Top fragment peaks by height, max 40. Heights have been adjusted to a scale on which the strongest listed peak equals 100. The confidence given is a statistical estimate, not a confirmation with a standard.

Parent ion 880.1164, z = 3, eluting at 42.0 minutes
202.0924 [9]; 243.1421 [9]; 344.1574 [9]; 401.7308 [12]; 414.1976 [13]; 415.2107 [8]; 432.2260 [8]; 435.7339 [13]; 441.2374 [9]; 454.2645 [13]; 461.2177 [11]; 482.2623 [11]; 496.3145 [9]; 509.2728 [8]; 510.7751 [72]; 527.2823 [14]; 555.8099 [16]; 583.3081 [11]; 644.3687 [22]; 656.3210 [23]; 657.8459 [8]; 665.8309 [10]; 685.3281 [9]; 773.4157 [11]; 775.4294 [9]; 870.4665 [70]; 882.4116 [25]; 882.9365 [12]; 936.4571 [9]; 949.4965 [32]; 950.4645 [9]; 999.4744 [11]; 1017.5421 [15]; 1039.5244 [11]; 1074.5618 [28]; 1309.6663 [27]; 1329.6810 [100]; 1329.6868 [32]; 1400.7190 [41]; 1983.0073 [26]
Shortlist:
1) QDVALEPITAAEAPSAGFPEASLTPR - 90%
Elemental formula: C116H184N30O40; Precursor error: -0.5 ppm; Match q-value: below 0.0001; Species: Caulobacter vibrioides; Precursor neutral mass: 2637.327 Da; Order not fixed by the main ion series: Q1-A4, P7-E12, P14-A16, A21-R26
Marked peaks:
202.0924 [9] ?; 243.1421 [9] ?; 344.1574 [9] ?; 401.7308 [12] ?; 414.1976 [13] b4; 415.2107 [8] ?; 432.2260 [8] ?; 435.7339 [13] y8++; 441.2374 [9] EPIT internal; 454.2645 [13] PITAA internal; 461.2177 [11] ?; 482.2623 [11] ?; 496.3145 [9] ?; 509.2728 [8] y9++; 510.7751 [72] ?; 527.2823 [14] b5; 555.8099 [16] ?; 583.3081 [11] PITAAE internal; 644.3687 [22] y6; 656.3210 [23] b6; 657.8459 [8] ?; 665.8309 [10] ?; 685.3281 [9] ?; 773.4157 [11] y7; 775.4294 [9] ?; 870.4665 [70] y8; 882.4116 [25] ?; 882.9365 [12] ?; 936.4571 [9] ?; 949.4965 [32] b9-H2O; 950.4645 [9] ?; 999.4744 [11] ?; 1017.5421 [15] y9; 1039.5244 [11] ?; 1074.5618 [28] y10; 1309.6663 [27] b13; 1329.6810 [100] y13; 1329.6868 [32] ?; 1400.7190 [41] y14; 1983.0073 [26] y20

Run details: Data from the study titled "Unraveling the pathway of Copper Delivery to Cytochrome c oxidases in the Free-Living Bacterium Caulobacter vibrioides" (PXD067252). This one is from Caulobacter vibrioides NA1000. Sample conditions: strain: NA1000; material: whole cells. Protein digestion was performed with trypsin. Acquired on timsTOF Pro.